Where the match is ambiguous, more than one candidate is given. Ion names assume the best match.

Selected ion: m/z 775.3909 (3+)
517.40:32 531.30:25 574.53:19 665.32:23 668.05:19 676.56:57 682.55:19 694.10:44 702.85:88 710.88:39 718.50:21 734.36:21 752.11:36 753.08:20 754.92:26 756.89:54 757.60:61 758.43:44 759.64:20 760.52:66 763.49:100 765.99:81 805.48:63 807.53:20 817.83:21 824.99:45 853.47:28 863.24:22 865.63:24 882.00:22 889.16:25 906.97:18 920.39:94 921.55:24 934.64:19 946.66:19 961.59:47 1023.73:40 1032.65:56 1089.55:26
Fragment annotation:
676.56	y7
682.55	b12(2+)
702.85	y14(2+)
710.88	b13(2+)
760.52	b14(2+)
805.48	y8
807.53	b7
824.99	b15(2+)
853.47	b16(2+)
882.00	b17(2+)
946.66	b18(2+)
961.59	y10
1032.65	y20(2+) or b20(2+)
1089.55	b21(2+)
Candidate: LFGFDKVLPMNTGVEGGETANK
Match probability: 99%
Mods: none; Chemical formula: C103H162N26O33S; Monoisotopic mass: 2323.1518 Da; Precursor error: -0.4 ppm; Intensity explained: 39%; Bond coverage: 10 of 21; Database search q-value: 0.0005; Measured neutral mass: 2323.151 Da

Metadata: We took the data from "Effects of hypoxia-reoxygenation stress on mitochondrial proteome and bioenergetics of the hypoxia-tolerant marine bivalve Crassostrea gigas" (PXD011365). Taxon: Magallana gigas. The sample: material: gill mitochondria. Proteolytic enzyme: trypsin. The spectra were recorded with CID fragmentation. Low-resolution MS/MS; allow 0.5 m/z on fragment masses.